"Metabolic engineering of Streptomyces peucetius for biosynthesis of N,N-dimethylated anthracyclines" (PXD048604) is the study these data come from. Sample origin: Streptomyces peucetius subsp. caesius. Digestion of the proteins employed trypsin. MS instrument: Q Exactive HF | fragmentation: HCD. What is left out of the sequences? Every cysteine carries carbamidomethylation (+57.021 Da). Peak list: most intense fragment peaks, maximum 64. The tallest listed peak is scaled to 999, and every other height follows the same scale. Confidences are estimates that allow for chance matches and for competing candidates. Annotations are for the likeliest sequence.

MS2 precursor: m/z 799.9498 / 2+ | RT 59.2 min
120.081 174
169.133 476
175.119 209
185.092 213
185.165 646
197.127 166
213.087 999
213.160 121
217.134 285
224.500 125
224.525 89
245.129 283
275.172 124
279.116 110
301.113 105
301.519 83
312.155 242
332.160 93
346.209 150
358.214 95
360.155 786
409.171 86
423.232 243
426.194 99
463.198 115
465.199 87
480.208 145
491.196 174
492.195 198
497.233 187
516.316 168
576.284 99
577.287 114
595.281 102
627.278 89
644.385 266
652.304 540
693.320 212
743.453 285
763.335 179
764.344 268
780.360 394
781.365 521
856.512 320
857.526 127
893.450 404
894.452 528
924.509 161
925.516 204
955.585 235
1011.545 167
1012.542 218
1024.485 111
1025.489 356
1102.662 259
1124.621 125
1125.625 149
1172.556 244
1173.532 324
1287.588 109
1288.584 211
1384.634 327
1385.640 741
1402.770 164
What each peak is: 275.17 = y3, 346.21 = y4, 516.32 = y6, 644.39 = y8, 743.45 = y9, 856.51 = y10, 955.59 = y11, 1102.66 = y12, 1402.77 = y15, 197.13 = b2, 312.16 = b3, 426.19 = b4, 497.23 = b5, 1012.54 = b10, 409.17 = b4-NH3, 480.21 = b5-NH3, 627.28 = b6-NH3, 169.13 = a2, 301.11 = internal-DNA, 120.08 = Imm-F
Leading candidate: PVDNAFVIVGAGLAGAK
Probability: 99%
Could also be: n/a
Chemical formula: C73H119N19O21
Monoisotopic mass: 1597.8828 Da
Cleavages seen: 12 of 16
Order not fixed by the main ion series: P1-V2, G12-L13, G15-K17
Probably co-isolated: VIPDFMLQGGDFTR, 2+, precursor 798.40. Ions: 175.12 = y1, 213.16 = b2, 423.23 = y3, 595.28 = y5, 652.30 = y6, 780.36 = y7, 893.45 = y8, 1024.49 = y9